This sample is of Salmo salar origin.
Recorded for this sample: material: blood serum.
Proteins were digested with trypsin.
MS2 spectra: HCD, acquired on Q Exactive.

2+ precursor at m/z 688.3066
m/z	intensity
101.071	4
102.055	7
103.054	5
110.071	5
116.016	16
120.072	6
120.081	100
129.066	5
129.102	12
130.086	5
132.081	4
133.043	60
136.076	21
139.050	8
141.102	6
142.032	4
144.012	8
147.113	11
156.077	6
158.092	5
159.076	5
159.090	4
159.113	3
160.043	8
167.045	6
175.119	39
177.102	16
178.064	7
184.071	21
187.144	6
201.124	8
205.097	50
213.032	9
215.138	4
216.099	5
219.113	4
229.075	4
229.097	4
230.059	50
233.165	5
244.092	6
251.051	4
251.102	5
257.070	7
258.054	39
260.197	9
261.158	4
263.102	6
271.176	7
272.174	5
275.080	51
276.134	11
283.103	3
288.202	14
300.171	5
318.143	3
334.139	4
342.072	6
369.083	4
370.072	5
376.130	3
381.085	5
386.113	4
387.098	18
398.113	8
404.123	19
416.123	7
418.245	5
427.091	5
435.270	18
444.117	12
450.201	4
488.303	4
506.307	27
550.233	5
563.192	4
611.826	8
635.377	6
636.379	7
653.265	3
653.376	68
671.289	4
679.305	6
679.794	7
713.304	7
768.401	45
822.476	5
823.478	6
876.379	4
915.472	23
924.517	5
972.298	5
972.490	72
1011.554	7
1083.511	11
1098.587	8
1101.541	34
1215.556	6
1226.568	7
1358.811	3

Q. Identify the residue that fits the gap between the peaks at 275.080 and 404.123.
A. Gap 129.043: glutamate (E), residue mass 129.043.

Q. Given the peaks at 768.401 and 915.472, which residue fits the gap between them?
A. A gap of 147.071 fits phenylalanine (F), residue mass 147.068.

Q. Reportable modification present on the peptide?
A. Yes (carbamidomethylation on C1).

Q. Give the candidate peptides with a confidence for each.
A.
1. C[Carbamidomethyl]NEGFDFAFLR (99%)

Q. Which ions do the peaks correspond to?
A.
ion	m/z
y1+	175.119
y2+	288.202
y3+	435.270
y4+	506.307
y5+	653.376
y6+	768.401
y7+	915.472
y8+	972.490
y9+	1101.541
b2+	275.080
b3+	404.123
y1-NH3+	158.092
y2-NH3+	271.176
y3-NH3+	418.245
b2-H2O+	257.070
b2-NH3+	258.054
b3-H2O+	386.113
b3-NH3+	387.098
b4-NH3+	444.117
a1+	133.043
a3+	376.130
parent-H2O++	679.305
parent-NH3++	679.794
GF-CO internal	177.102
GF internal	205.097
NE-CO internal	216.099
FA internal	219.113
FL-CO internal	233.165
NE internal	244.092
FL internal	261.158
FD internal	263.102
EGF internal	334.139
Imm-E	102.055
Imm-F	120.081

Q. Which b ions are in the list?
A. b2 and b3.

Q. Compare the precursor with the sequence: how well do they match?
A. Expected m/z 688.3086; deviation -2.9 ppm.

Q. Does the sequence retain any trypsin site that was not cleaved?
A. No missed cleavages.

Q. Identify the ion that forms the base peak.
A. The peak at m/z 120.081 comes from Imm-F, that is, the immonium ion of phenylalanine.